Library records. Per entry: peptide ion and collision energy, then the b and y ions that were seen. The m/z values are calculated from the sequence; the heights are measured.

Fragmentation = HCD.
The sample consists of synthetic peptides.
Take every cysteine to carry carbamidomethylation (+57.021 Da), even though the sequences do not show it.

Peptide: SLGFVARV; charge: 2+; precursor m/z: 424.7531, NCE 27
201.123 18 b2+
258.145 6 b3+
345.224 8 y3+
444.293 16 y4+
591.361 9 y5+
648.383 100 y6+

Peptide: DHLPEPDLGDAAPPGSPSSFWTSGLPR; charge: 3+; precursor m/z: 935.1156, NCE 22
272.172 1 y2+
366.177 1 b3+
545.246 2 b10++
580.765 6 b11++
592.273 3 b5+
616.283 7 b12++
617.814 5 y11++
630.357 2 y6+
664.810 3 b13++
785.363 5 b16++
786.894 100 y15++
816.436 2 y7+
822.412 3 y16++
917.436 2 b8+
1089.485 2 b10+
1160.522 3 b11+
1231.559 41 b12+
1234.621 8 y11+
1475.728 5 y14+
1572.781 7 y15+

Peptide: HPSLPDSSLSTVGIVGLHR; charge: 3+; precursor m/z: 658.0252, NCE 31
175.119 14 y1+
235.119 24 b2+
241.645 2 y4++
291.180 6 y5++
312.178 7 y2+
322.151 2 b3+
324.161 2 b6++
347.722 2 y6++
376.232 7 y7++
411.193 3 b8++
425.262 5 y3+
425.767 5 y8++
435.235 9 b4+
467.735 5 b9++
476.290 2 y9++
482.283 39 y4+
511.251 3 b10++
519.806 2 y10++
581.352 43 y5+
639.820 3 b13++
647.315 5 b6+
694.436 15 y6+
734.347 4 b7+
751.457 100 y7+
769.420 7 y15++
774.407 2 b16++
821.379 28 b8+
825.962 4 y16++
850.526 23 y8+
918.005 2 y18++
934.463 9 b9+
951.573 14 y9+
1021.495 4 b10+
1038.605 16 y10+
1122.543 6 b11+
1151.690 2 y11+
1278.632 5 b13+

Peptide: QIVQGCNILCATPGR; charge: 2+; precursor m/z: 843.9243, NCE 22
175.119 2 y1+
232.140 2 y2+
242.150 24 b2+
329.193 100 y3+
341.218 23 b3+
430.241 32 y4+
469.277 11 b4+
501.278 17 y5+
526.298 5 b5+
609.790 3 y11++
661.309 37 y6+
673.819 24 y12++
686.329 4 b6+
723.353 40 y13++
774.393 33 y7+
779.895 3 y14++
800.372 3 b7+
887.477 5 y8+
913.456 12 b8+
1001.520 11 y9+
1026.540 13 b9+
1161.550 10 y10+
1186.571 5 b10+
1218.572 39 y11+
1257.608 9 b11+
1346.630 30 y12+
1358.656 29 b12+
1445.699 21 y13+

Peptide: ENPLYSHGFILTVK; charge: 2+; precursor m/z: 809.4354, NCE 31
147.113 27 y1+
244.093 54 b2+
246.181 20 y2+
341.146 20 b3+
347.229 22 y3+
454.230 16 b4+
457.777 8 y8++
460.313 15 y4+
501.293 5 y9++
523.241 1 b9++
573.397 8 y5+
579.783 2 b10++
582.824 21 y10++
617.293 5 b5+
639.366 11 y11++
687.893 100 y12++
704.325 2 b6+
720.465 6 y6+
744.914 7 y13++
777.487 34 y7+
841.384 3 b7+
898.405 3 b8+
914.546 30 y8+
1001.578 56 y9+
1045.474 9 b9+
1158.558 9 b10+
1164.641 50 y10+
1271.642 6 b11+
1277.725 10 y11+
1372.690 3 b12+
1374.778 17 y12+
1471.758 1 b13+

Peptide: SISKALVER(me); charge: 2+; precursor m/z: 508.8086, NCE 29
189.135 13 y1+
201.123 24 b2+
288.155 6 b3+
318.177 4 y2+
365.235 15 y6++
408.751 73 y7++
416.250 3 b4+
417.246 17 y3+
465.293 9 y8++
487.287 9 b5+
530.330 36 y4+
600.372 4 b6+
601.367 100 y5+
699.440 2 b7+
729.462 21 y6+
816.494 99 y7+
828.483 2 b8+